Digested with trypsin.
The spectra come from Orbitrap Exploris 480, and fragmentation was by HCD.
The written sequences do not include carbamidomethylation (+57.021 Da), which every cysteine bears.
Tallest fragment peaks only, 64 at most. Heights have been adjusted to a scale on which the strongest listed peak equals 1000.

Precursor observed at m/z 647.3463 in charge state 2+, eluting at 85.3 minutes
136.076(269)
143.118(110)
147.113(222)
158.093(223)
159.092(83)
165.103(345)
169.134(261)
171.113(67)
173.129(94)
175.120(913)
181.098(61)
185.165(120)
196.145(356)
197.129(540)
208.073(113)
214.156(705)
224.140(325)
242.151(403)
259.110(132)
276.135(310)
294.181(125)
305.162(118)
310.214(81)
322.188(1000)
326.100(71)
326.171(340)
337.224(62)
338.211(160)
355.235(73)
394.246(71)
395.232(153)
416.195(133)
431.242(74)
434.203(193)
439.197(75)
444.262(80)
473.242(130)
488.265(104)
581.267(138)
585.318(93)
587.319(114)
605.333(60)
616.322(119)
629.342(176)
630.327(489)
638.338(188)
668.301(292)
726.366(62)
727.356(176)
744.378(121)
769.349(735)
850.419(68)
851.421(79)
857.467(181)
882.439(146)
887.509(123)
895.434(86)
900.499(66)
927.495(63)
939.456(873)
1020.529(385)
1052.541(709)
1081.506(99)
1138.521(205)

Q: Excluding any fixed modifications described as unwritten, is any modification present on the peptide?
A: No reportable modification.

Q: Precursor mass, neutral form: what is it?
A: 1292.678 Da, which is the difference m/z − 1.00728 multiplied by 2.

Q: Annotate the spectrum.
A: {"y1 +R": 175.120, "y4 +GSD": 434.203, "y5 +F": 581.267, "y6 +S": 668.301, "y7 +T": 769.349, "y8 +I": 882.439, "y9 +G": 939.456, "y10 +I": 1052.541, "b2 +QL": 242.151, "b3 +I": 355.235, "y1-NH3": 158.093, "b2-H2O": 224.140, "b3-H2O": 337.224, "b3-NH3": 338.211, "b4-H2O": 394.246, "b4-NH3": 395.232, "a2": 214.156, "p-H2O^2": 638.338, "internal IG-CO": 143.118, "internal IG": 171.113}

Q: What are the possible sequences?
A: QLIGITSFGSDR
Probability: 99%